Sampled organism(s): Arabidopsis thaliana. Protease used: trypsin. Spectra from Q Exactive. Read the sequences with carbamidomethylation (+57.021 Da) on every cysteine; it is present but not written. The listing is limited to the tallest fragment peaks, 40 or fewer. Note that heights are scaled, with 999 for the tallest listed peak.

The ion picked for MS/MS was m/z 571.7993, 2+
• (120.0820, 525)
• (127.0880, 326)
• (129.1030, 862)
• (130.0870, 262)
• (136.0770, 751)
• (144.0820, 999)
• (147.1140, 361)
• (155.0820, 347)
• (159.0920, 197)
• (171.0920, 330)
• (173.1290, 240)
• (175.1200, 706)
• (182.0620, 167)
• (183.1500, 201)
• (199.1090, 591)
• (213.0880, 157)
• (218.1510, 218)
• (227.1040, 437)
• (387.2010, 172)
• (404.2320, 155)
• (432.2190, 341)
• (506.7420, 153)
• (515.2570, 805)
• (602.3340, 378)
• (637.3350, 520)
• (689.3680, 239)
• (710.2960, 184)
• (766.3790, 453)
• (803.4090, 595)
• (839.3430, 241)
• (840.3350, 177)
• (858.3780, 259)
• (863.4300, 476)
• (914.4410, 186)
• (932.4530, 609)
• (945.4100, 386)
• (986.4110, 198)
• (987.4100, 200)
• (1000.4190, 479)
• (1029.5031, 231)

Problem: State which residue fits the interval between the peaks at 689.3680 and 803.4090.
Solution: Gap of 114.0410 observed, consistent with residue mass 114.0429 for asparagine (N).

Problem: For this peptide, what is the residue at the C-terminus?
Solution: Lysine (K)

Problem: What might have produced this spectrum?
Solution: {"LPENSPTWAK": "firm, 99%"}

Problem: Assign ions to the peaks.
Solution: [(129.10, "y(1)-H2O"), (130.09, "y(1)-NH3"), (147.11, "y(1)"), (159.09, "imm W"), (183.15, "a(2)"), (218.15, "y(2)"), (387.20, "y(3)-NH3"), (404.23, "y(3)"), (506.74, "y(9)-NH3^2+"), (515.26, "y(9)^2+"), (602.33, "y(5)"), (689.37, "y(6)"), (803.41, "y(7)"), (914.44, "y(8)-H2O"), (932.45, "y(8)"), (1029.50, "y(9)")]